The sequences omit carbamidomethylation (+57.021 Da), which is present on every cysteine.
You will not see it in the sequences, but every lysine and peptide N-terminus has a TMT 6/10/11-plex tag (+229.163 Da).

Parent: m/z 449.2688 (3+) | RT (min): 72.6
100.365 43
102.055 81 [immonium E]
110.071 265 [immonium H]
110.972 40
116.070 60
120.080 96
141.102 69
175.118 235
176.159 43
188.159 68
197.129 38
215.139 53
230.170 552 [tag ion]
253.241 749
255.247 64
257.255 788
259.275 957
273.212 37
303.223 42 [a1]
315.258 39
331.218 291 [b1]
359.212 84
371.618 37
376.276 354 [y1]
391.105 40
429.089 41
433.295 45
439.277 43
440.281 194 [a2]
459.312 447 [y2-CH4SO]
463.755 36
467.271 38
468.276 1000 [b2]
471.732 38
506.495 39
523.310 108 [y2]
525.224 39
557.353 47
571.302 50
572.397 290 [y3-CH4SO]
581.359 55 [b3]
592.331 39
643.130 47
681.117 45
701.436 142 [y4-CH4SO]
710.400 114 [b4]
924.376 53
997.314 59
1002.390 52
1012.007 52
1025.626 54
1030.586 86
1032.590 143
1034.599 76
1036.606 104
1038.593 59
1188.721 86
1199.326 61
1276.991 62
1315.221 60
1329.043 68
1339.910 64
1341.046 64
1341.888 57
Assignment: THLELM(ox)K
How sure: high
Modifications: oxidation on M6
Chemical formula: C54[13C]8H106N12[15N]2O16S
Backbone bonds with an ion: 6 of 6
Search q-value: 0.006
Source protein: Allograft inflammatory factor-1 (A0A0C5PIV4)
Species: Mytilus galloprovincialis

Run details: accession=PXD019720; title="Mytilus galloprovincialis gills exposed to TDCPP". Sample origin: Mytilus galloprovincialis. Proteins were cut into peptides with trypsin. Spectrometer: LTQ Orbitrap Elite.